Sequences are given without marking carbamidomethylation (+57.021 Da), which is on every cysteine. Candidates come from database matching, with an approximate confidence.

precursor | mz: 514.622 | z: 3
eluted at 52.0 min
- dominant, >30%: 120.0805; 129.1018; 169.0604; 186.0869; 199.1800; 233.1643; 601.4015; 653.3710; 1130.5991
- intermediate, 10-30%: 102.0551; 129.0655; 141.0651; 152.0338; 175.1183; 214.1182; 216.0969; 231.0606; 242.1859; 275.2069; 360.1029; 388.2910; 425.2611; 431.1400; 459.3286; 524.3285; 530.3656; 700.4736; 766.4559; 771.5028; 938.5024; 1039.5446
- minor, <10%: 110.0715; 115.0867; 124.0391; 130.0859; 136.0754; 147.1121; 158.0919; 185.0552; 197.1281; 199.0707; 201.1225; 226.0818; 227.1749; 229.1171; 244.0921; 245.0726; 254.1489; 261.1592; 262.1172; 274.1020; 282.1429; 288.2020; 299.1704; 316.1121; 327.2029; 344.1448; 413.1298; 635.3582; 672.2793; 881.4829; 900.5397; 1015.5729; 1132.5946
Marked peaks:
immonium E	102.06
y1-H2O	129.10
y1-NH3	130.09
y1	147.11
a2	158.09
b2-NH3	169.06
b2	186.09
int AAA	214.12
y2	275.21
b3-NH3	282.14
b3	299.17
int DEA	316.11
int AAAL	327.20
int IDD	344.14
int DDE	360.10
y3	388.29
int DDEA	431.14
y4	459.33
y5	530.37
y6	601.40
y7	700.47
y8	771.50
y9	900.54
y10	1015.57
y11	1130.60
Suggested sequence: GQLIDDEAVAAALKK
Assignment confidence: almost certain, 99%
Alternative assignments: none close
Molecular formula: C67H116N18O23 | Monoisotopic mass: 1540.8461 Da | Intensity explained: 44% | Backbone bonds with an ion: 13 of 14 | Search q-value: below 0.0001
Probably mixed in: LFNETGDIEVHLR (3+), giving y1 175.12, b2 261.16, y2 288.20, y3 425.26, y4 524.33, y5 653.37, y6 766.46, y7 881.48, y8 938.50, y9 1039.54

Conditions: Sample conditions: material: cell pellet. The sample was digested using trypsin. Instrument: Q Exactive.